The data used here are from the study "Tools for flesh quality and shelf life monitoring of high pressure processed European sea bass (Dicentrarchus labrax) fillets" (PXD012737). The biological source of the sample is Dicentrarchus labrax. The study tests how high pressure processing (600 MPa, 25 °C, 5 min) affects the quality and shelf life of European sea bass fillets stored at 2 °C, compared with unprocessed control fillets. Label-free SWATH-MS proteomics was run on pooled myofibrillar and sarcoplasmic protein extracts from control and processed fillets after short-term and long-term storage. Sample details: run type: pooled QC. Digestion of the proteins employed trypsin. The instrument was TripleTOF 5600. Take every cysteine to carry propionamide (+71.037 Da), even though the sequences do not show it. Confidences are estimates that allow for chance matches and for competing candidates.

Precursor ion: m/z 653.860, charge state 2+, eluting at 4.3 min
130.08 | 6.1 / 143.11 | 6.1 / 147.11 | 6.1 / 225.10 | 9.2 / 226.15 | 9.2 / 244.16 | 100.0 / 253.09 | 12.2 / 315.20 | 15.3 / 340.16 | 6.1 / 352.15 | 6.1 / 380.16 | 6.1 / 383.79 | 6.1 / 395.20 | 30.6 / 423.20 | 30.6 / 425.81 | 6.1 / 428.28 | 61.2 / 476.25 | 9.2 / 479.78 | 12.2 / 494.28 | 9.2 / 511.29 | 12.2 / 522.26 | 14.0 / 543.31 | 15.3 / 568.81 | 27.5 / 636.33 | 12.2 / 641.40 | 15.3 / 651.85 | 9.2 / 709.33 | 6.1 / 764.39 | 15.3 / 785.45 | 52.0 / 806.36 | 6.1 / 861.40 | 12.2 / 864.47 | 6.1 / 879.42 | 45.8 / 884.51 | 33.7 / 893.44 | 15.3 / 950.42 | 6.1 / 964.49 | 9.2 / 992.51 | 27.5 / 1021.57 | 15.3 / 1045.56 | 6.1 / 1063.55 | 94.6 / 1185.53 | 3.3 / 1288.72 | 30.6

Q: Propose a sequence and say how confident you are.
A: AVDHVNKDIAPK
Estimated probability: 99%

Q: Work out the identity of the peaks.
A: 147.11 -> y1, 225.10 -> internal DH-CO, 226.15 -> y2-H2O, 244.16 -> y2, 253.09 -> internal DH, 315.20 -> y3, 395.20 -> a4, 423.20 -> b4, 428.28 -> y4, 511.29 -> y9++, 522.26 -> b5, 543.31 -> y5, 568.81 -> y10++, 764.39 -> b7, 785.45 -> y7, 879.42 -> b8, 884.51 -> y8, 992.51 -> b9, 1021.57 -> y9, 1045.56 -> b10-H2O, 1063.55 -> b10